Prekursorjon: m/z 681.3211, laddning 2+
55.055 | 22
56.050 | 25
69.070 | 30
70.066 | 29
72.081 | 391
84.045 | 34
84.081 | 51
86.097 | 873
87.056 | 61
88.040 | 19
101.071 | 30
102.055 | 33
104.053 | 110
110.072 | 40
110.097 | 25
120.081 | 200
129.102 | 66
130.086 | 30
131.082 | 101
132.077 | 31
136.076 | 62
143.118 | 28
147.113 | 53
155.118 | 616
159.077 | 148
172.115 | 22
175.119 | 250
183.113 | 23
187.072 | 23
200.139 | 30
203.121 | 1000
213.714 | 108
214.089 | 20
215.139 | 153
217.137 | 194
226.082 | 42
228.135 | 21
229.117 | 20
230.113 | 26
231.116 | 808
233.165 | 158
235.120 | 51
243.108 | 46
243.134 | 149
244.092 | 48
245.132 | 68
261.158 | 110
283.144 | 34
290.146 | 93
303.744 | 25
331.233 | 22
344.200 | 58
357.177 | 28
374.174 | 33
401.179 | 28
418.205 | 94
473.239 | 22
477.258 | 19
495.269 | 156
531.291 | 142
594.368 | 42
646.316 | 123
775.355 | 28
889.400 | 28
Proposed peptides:
#1 VMIENEDLQDR: 99%
Modifications: none; Chemical formula: C55H92N16O22S; Error: -1.2 ppm; Intensity explained: 67%; Backbone bonds with an ion: 9 of 10; From protein: Adapter protein MecA (mecA, A0A3F3GZ56); Position in protein: 13-23; Precursor neutral mass: 1360.628 Da
Assigned peaks: 203.121 [a2+], 86.097 [imm(L/I)], 231.116 [b2+], 72.081 [imm(V)], 175.119 [y1+], 217.137 [internal MI-CO], 215.139 [internal IE-CO], 243.134 [internal IE], 531.291 [y4+], 646.316 [y5+], 104.053 [imm(M)], 418.205 [y3+], 290.146 [y2+], 245.132 [internal MI], 87.056 [imm(N)], 344.200 [b3+], 244.092 [internal EN], 226.082 [internal EN-H2O], 84.045 [imm(E-H2O)], 374.174 [internal MIE], 102.055 [imm(E)], 101.071 [imm(Q)], 889.400 [y7+], 401.179 [y3-NH3+], 775.355 [y6+], 357.177 [internal IEN], 473.239 [b4+], 229.117 [internal DL], 88.040 [imm(D)]

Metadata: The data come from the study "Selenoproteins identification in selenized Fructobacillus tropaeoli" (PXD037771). Species of origin: Fructobacillus tropaeoli. The study examines how the lactic acid bacterium Fructobacillus tropaeoli CRL 2034 makes selenoproteins. Cells were grown with 0 or 5 ppm selenium, and their cell-free extracts were separated by size-exclusion chromatography with selenium detection by ICP-MS. The main selenium peak was then digested and analysed by shotgun proteomics. Conditions of this sample: strain: CRL 2034; material: cell-free extract; medium: MRSf; time: 24 h growth; extract: size-exclusion chromatography selenium peak fraction, trypsin digest. The sample was digested using trypsin. Note that the data were acquired on Q Exactive HF with HCD fragmentation.